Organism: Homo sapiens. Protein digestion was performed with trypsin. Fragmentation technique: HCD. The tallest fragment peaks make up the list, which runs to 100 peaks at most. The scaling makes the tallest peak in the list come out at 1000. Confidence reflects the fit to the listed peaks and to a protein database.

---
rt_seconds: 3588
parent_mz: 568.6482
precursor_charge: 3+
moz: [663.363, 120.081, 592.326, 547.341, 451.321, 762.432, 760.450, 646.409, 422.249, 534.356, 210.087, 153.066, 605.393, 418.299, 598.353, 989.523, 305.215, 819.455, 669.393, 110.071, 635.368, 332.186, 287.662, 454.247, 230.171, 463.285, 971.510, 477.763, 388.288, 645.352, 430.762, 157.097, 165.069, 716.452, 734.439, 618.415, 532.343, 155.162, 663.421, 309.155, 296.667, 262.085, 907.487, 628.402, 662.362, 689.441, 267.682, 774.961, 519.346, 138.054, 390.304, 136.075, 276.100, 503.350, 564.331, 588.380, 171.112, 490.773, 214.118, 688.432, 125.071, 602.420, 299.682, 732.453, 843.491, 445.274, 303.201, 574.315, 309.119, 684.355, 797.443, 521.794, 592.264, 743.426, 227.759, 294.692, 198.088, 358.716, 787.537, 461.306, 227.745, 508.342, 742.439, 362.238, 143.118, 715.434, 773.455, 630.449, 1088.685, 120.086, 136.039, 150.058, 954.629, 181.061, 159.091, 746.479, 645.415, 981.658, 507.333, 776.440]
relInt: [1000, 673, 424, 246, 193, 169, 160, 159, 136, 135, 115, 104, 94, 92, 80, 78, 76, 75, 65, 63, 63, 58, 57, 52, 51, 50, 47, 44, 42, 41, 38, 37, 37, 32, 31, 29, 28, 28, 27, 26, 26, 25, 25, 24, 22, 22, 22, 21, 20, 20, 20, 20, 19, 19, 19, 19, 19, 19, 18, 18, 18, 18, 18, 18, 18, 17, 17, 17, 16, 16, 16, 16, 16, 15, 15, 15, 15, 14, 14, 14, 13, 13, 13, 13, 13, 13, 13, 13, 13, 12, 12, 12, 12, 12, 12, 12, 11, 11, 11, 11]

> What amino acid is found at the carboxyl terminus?
K = lysine.

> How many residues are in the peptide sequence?
Length: 9 residues.

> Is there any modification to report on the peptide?
Yes, it is modified: a TMTpro tag on the N-terminus, oxidation on M5, oxidation on M8 and a TMTpro tag on K9.

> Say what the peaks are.
547.34  b2
451.32  y1
760.45  b4
646.41  b3
534.36  y2-CH4SO
605.39  y3-CH4SO
418.30  b1
598.35  y2
305.22  whole tag
669.39  y3
618.42  a3
907.49  b5
628.40  b3-H2O
267.68  y2-CH4SO++
519.35  a2
390.30  a1
299.68  y2++
732.45  a4
843.49  b5-CH4SO
797.44  y4
743.43  b4-NH3
742.44  b4-H2O

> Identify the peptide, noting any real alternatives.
{"[TMTpro]-LEVNM[Oxidation]QAM[Oxidation]K[TMTpro]": 0.99}

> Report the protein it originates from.
Myosin-10 (MYH10, P35580), residues 1565 to 1573.

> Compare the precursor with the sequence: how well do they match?
The error is -0.9 ppm relative to the theoretical m/z of 568.6487.